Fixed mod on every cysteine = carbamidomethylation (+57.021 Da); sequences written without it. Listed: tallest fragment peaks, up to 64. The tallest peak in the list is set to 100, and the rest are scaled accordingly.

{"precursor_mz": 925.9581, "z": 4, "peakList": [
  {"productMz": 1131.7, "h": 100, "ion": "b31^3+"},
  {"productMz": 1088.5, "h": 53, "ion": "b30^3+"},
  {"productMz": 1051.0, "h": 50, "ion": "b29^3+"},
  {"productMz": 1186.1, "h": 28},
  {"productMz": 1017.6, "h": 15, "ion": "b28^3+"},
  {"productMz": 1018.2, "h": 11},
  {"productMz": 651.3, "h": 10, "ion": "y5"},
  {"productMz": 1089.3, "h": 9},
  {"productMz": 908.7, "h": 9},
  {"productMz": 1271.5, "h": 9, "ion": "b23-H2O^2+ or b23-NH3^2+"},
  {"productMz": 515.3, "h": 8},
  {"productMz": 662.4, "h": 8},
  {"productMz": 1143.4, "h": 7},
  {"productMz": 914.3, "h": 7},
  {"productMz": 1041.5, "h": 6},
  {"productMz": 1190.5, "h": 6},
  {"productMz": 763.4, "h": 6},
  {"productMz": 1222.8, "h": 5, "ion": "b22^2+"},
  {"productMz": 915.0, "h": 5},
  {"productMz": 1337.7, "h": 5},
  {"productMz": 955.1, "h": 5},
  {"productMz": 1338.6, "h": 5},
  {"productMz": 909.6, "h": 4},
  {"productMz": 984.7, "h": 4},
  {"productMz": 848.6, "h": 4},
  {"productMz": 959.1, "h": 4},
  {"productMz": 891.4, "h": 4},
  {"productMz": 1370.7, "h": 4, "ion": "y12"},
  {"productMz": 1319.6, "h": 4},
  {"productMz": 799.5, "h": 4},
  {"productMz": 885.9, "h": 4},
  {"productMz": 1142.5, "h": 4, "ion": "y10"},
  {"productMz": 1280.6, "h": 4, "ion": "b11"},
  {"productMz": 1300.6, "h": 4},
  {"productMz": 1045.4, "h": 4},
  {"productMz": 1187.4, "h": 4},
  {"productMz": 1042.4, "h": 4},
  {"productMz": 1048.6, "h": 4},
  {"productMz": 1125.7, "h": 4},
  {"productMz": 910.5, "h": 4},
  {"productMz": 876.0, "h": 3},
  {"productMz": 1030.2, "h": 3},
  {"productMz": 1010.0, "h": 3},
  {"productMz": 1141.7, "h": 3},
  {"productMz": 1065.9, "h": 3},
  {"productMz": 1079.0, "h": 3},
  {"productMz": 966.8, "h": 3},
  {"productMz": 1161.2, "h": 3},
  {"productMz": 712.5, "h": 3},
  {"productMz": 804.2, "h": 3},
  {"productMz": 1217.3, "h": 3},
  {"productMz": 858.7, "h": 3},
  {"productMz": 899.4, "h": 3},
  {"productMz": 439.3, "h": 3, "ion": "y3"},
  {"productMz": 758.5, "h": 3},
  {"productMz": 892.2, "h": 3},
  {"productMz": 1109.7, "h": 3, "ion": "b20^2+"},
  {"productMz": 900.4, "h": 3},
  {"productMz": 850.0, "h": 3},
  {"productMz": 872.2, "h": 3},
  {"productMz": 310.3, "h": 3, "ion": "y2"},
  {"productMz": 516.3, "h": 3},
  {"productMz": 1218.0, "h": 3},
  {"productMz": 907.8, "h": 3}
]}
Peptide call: VVFHTHKDDNSAISLSDTSYILDPSHAVVLEYQ (0.90)
Modifications: none | Chemical formula: C165H250N42O55 | Calculated mass: 3699.8057 Da | Matched intensity: 51% | Cleavages seen: 9 of 32 | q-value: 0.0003 | Order not fixed by the main ion series: V1-S11, A12-Y20, P24-V28, Y32-Q33

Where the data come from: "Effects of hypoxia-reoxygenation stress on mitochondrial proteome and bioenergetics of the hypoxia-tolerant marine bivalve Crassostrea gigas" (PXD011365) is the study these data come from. Derived from Magallana gigas. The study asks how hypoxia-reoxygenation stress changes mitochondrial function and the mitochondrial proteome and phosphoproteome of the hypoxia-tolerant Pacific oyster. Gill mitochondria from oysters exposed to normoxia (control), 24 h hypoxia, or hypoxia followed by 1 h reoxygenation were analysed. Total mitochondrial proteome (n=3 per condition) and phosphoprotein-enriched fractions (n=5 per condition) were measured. Sample conditions: material: gill mitochondria; extract: phosphoprotein-enriched mitochondrial proteins. The digest was prepared with trypsin. Low-resolution MS/MS; allow 0.5 m/z on fragment masses.